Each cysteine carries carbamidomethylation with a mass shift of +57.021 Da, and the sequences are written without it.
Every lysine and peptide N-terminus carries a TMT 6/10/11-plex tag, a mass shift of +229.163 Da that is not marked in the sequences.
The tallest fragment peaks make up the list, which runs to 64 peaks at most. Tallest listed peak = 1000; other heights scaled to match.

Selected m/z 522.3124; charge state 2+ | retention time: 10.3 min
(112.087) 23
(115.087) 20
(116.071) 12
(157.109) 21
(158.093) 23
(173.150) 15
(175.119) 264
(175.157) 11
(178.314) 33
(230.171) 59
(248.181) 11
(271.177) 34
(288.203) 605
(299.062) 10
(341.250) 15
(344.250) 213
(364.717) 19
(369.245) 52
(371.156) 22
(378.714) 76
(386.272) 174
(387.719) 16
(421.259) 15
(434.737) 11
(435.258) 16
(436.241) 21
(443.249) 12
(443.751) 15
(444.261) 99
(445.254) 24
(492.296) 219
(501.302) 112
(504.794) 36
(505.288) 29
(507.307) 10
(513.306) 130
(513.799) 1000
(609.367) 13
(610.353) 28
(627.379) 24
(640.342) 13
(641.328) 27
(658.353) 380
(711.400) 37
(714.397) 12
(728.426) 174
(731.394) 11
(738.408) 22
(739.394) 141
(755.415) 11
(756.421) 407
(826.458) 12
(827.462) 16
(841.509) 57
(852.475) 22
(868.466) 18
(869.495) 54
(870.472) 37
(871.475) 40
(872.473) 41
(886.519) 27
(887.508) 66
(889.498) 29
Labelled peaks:
112.087  imm. R-NH3
157.109  y1-H2O
158.093  y1-NH3
175.119  y1
230.171  cleaved tag
271.177  y2-NH3
288.203  y2
371.156  internal PGSE
378.714  b5²⁺
386.272  b1
435.258  b6²⁺
513.306  p-H2O²⁺
513.799  p-NH3²⁺
609.367  b4-H2O
610.353  b4-NH3
627.379  b4
640.342  y6-H2O
641.328  y6-NH3
658.353  y6
728.426  a5
738.408  b5-H2O
739.394  b5-NH3
756.421  b5
852.475  b6-NH3
Possible identities:
  RPGSEIR | medium
Neutral mass: 1042.610 Da

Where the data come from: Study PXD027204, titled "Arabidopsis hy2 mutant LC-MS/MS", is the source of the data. Sampled organism(s): Arabidopsis thaliana. Recorded for this sample: strain: Col-4; material: seedlings; genotype: wild type; medium: half-strength Murashige and Skoog, 1% sucrose, agar; fraction: 5. The proteins underwent trypsin digestion. Run on Orbitrap Fusion Lumos, fragmented with HCD.